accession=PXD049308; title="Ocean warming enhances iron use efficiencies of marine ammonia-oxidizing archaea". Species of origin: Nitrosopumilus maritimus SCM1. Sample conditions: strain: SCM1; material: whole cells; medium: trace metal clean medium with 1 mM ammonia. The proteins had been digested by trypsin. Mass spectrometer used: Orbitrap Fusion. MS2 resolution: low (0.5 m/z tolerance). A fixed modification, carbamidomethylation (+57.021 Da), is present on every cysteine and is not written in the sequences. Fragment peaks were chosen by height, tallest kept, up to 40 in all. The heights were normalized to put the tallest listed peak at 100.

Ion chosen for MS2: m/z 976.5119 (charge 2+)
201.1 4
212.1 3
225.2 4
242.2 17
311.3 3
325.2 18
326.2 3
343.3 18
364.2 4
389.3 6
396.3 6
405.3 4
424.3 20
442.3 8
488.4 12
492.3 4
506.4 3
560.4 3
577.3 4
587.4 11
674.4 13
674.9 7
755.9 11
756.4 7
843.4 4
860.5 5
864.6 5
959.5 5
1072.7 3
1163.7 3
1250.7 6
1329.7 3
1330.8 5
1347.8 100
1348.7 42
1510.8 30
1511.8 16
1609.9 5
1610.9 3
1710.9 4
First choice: LQTVYPSNNANYVVLEK - firm
Modified residues: none | Molecular formula: C88H138N22O28 | Explained intensity: 84% | Bond coverage: 9 of 16 | Source protein: 3-dehydroquinate synthase (aroB', A9A235) | Protein's organism: Nitrosopumilus maritimus | Measured neutral mass: 1951.009 Da
Fragment annotation: 225.2 (b2-NH3+), 242.2 (b2+), 325.2 (b3-H2O+), 343.3 (b3+), 389.3 (y3+), 424.3 (b4-H2O+), 442.3 (b4+), 488.4 (y4+), 577.3 (a5+), 587.4 (y5+ or b5-H2O+), 674.4 (a6+ or y12++), 755.9 (y13++), 864.6 (y7+), 1163.7 (y10+), 1250.7 (y11+), 1329.7 (y12-H2O+), 1330.8 (y12-NH3+), 1347.8 (y12+), 1348.7 (y12+ 13C), 1510.8 (y13+), 1511.8 (y13+ 13C), 1609.9 (y14+), 1610.9 (y14+ 13C), 1710.9 (y15+)